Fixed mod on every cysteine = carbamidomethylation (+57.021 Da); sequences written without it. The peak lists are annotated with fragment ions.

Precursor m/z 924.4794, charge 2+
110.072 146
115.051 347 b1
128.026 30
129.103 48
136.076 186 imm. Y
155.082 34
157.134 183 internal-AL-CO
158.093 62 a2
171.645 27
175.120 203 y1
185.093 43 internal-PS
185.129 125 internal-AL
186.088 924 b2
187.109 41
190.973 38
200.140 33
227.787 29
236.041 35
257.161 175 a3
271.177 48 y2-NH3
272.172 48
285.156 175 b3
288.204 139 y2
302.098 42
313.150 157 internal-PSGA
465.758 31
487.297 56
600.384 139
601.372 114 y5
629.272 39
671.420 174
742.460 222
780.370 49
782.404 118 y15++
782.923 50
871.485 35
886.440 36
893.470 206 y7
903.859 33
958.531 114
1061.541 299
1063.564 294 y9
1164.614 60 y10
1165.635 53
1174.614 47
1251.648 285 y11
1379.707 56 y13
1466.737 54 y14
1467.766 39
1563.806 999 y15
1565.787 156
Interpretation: [+43.0058]-AAVPSGASTGIYEALELR [very likely, 85%]
Chemical formula: C80H130N22O28
Calculated monoisotopic mass: 1846.9425 Da
Precursor error: +0.9 ppm
Explained intensity: 70%
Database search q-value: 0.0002
Observed mass: 1846.944 Da

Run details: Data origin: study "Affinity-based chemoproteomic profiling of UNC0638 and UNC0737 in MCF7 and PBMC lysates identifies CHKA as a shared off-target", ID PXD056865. The sample was sourced from Homo sapiens. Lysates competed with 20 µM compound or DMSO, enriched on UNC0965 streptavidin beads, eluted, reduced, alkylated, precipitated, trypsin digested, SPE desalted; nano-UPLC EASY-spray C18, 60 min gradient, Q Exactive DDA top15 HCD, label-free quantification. The sample: strain: MCF7; material: whole cell lysate; extract: affinity pull-down on immobilised UNC0965 (biotinylated UNC0638). Cleaved with trypsin. These spectra were measured on Q Exactive. Note that fragments of known charge are reported as if singly charged.